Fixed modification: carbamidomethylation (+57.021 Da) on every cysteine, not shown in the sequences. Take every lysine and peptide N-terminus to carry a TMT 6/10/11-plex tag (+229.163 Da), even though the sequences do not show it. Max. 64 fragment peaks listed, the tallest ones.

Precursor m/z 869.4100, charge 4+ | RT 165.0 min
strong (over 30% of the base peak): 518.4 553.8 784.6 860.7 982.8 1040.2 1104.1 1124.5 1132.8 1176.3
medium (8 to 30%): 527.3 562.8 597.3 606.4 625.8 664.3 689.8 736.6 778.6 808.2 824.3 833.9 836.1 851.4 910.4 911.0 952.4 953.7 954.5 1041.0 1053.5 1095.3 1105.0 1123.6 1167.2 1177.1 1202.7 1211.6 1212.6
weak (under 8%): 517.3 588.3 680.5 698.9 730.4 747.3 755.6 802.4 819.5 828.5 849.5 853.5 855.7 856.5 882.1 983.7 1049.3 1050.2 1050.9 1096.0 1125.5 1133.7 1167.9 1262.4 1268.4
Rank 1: EGTFCQTASGQDGSGPFLADFNGFSHLELR (very likely)
Calculated monoisotopic mass: 3473.6149 Da | Neutral mass: 3473.611 Da | Order not shown by the fragments: E1-T3, G13-S14, P16-R30
Peak annotations: 882.1 (y15++), 910.4 (y16++), 982.8 (y18++), 1040.2 (y19++), 1104.1 (y20++), 1132.8 (y21++), 1176.3 (y22++), 784.6 (y22+++), 808.2 (y23+++), 1262.4 (y24++), 517.3 (b3), 664.3 (b4), 824.3 (b5), 952.4 (b6), 1053.5 (b7), 1124.5 (b8), 1268.4 (b10), 1123.6 (y21-H2O++), 1167.2 (y22-H2O++), 736.6 (y20+++ or y6-H2O), 1211.6 (b9 or y23++), 1125.5 (b8 iso1)

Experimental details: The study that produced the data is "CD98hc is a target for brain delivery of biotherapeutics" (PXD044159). This one is from Homo sapiens. The digesting enzyme was trypsin. The fragmentation method was CID, and the measurements were made on Orbitrap Fusion. Fragment masses are of low resolution, good to about 0.5 m/z.